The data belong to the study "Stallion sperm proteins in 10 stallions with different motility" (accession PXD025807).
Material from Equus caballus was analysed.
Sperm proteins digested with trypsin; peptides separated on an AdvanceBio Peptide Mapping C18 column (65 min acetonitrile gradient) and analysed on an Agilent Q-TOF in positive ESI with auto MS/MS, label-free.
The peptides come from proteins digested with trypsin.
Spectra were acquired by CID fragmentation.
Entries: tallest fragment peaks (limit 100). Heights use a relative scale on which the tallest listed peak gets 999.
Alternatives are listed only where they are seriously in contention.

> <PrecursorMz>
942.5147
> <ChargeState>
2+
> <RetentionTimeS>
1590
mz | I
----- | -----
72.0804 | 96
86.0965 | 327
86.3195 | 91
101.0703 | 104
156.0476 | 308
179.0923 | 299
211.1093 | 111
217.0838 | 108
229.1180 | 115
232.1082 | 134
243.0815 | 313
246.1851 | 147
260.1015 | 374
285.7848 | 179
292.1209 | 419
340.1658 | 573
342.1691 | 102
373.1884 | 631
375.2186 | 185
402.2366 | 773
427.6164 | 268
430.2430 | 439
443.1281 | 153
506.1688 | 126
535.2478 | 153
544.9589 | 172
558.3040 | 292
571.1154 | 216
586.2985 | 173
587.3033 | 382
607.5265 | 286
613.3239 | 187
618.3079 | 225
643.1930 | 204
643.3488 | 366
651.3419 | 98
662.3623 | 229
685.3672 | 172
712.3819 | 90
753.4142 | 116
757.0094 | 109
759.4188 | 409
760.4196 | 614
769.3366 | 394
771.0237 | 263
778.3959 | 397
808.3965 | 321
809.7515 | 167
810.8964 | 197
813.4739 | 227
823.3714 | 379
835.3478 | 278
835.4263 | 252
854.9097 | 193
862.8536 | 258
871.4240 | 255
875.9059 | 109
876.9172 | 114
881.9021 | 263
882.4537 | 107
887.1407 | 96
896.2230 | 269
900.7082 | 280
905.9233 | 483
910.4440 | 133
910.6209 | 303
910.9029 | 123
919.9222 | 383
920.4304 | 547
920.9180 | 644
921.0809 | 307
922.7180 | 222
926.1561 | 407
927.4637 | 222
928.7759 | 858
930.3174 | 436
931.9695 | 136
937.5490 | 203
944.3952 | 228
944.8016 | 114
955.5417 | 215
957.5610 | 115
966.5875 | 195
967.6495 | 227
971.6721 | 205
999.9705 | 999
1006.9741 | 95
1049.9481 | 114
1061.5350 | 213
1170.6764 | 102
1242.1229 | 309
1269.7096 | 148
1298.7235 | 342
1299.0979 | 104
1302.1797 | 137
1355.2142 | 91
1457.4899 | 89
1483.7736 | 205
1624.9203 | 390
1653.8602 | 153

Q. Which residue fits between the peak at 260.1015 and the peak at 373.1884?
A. A residue mass of 113.0841, that of leucine or isoleucine (L/I), matches the observed gap of 113.0869.

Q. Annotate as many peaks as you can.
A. 72.0804 is immonium V, 86.0965 is immonium L/I, 101.0703 is immonium Q, 232.1082 is a2, 243.0815 is b2-NH3, 246.1851 is y2, 260.1015 is b2, 373.1884 is b3, 375.2186 is y3, 558.3040 is a5, 586.2985 is b5, 685.3672 is y6-NH3, 759.4188 is y7, 910.4440 is b8-NH3, 927.4637 is b8, 957.5610 is y9, 1170.6764 is y11, 1298.7235 is y12, 1624.9203 is y15

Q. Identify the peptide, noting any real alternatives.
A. MQINVQNVVVGDLVEVK
ID confidence: almost certain

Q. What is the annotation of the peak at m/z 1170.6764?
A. Identity of m/z 1170.6764: y11 - the last 11 residues (NVVVGDLVEVK), charge 1+.

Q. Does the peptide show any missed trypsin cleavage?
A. Zero.

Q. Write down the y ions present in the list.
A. y2, y3, y7, y9, y11, y12 and y15.